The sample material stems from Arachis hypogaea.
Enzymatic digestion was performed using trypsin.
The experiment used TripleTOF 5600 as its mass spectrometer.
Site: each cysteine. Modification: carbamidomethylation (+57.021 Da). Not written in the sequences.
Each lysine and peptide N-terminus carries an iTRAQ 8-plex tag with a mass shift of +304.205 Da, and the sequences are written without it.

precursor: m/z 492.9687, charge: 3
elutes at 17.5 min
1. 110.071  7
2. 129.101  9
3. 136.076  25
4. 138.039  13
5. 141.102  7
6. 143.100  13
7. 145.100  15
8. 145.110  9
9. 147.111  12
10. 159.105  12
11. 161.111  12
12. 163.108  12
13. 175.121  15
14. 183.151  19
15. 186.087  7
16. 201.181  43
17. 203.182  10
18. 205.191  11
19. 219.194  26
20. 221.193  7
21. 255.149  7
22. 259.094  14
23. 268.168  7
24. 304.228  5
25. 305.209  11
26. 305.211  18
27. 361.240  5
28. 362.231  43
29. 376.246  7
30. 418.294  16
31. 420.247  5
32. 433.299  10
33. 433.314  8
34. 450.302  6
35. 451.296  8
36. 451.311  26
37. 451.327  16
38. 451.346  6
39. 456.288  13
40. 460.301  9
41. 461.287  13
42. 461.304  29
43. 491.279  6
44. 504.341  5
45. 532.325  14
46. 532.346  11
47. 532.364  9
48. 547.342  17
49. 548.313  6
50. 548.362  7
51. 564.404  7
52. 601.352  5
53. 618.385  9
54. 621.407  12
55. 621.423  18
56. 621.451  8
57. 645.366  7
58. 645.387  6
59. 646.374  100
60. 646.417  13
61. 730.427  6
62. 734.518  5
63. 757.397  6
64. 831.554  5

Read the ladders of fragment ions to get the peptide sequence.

Precursor m/z 492.9687, charge 3+, neutral mass 1475.884 Da.

The y ladder begins at 19.018 (water plus a proton) and is read from the C-terminus:
y1 451.311: +432.293 = K(+304.21)
y2 564.404: +113.093 = L/I
y3 621.423: +57.019 = G
y4 734.518: +113.095 = L/I
y5 831.554: +97.036 = P
The last y ion falls 645.34 short of MH+, which corresponds to a stretch that the mass alone does not identify

b series read N-terminus first; origin at a proton (1.007):
b1 362.231: +361.224 = G with the terminal +304.21
b2 461.304: +99.073 = V
b3 532.346: +71.042 = A
b4 646.374: +114.028 = N

The peptide comes out as GVANPLGIK, calculated mass 1475.929 Da. Telling L from I takes more than these masses.

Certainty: 0.99
Peaks accounted for: 646.37 = b4, 362.23 = b1, 461.30 = b2, 451.31 = y1, 305.21 = tag ion, 621.42 = y3, 532.35 = b3, 618.39 = a4, 433.31 = a2, 564.40 = y2, 268.17 = int PLG, 734.52 = y4, 504.34 = a3, 831.55 = y5